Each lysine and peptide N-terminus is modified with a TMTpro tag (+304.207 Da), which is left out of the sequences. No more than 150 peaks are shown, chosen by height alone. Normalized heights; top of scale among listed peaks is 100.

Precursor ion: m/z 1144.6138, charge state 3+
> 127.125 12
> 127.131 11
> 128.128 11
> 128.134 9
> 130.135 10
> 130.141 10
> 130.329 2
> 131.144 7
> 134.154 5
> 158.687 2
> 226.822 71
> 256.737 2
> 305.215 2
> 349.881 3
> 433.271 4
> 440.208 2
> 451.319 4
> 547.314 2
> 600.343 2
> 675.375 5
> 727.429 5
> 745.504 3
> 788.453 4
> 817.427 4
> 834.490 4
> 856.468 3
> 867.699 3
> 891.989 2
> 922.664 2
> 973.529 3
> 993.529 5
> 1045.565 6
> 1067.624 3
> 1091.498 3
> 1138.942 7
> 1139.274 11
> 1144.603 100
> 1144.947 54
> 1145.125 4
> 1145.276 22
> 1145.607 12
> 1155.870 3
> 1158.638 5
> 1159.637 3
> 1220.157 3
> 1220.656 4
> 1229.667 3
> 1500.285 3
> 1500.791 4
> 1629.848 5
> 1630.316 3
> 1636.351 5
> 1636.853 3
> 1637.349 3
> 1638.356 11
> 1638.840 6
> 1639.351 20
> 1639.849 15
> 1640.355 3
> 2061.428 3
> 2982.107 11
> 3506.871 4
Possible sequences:
* QNQLEQLAEQYDELKHEFEK	0.99
Mods: only the fixed ones
Formula: C134[13C]21H242N32[15N]6O48
Matched intensity: 64%
Cleavages seen: 14 of 19
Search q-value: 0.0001
Neutral mass: 3430.820 Da
Order not shown by the fragments: E5-Q6, E9-Q10, E13-K15, F18-E19
Interpreted peaks:
reporter: 127.125
reporter: 127.131
reporter: 128.128
reporter: 128.134
reporter: 130.135
reporter: 130.141
reporter: 131.144
reporter: 134.154
intact tag: 305.215
b1: 433.271
y1: 451.319
b2: 547.314
b3: 675.375
y3: 727.429
b4: 788.453
y8²⁺: 834.490
y4: 856.468
y9²⁺: 891.989
y10²⁺: 973.529
y5: 993.529
b6: 1045.565
precursor-NH3³⁺: 1138.942
precursor-NH3³⁺ iso1: 1139.274
precursor³⁺: 1144.603
precursor³⁺ iso1: 1144.947
precursor³⁺ iso2: 1145.276
precursor³⁺ iso3: 1145.607
b7: 1158.638
b7 iso1: 1159.637
b15²⁺: 1220.157
b15²⁺ iso1: 1220.656
b8: 1229.667
y19²⁺: 1500.285
y19²⁺ iso1: 1500.791

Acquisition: The digest was prepared with trypsin. Tandem mass spectra were obtained on Orbitrap Fusion Lumos.